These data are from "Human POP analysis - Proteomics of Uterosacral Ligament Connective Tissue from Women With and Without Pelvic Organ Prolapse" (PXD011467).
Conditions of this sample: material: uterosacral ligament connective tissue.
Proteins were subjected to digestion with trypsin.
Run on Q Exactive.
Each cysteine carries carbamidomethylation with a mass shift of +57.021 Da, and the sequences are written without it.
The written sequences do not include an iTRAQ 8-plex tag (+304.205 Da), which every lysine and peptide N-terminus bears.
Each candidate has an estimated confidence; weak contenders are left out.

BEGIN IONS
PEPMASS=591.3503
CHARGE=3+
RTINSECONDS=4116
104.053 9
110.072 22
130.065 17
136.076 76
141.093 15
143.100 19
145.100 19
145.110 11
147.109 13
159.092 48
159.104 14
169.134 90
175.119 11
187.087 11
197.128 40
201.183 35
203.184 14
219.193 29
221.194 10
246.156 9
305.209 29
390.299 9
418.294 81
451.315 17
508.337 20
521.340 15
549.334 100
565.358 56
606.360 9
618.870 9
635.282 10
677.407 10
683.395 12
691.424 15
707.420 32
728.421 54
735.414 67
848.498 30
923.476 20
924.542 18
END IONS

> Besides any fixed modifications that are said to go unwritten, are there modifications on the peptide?
Negative.

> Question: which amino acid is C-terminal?
Lysine, K.

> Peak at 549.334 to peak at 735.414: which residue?
Difference 186.080, in line with tryptophan (W) (residue mass 186.079).

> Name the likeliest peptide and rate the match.
LMWIPVYGGK (confident, 99%)

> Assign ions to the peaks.
imm(M)	104.053
imm(Y)	136.076
imm(W)	159.092
internal PV-CO	169.134
internal PV	197.128
cleaved tag	305.209
a1	390.299
b1	418.294
y1	451.315
y2	508.337
a2	521.340
b2	549.334
y3	565.358
a3	707.420
y4	728.421
b3	735.414
b4	848.498
y6	924.542

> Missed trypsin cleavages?
None.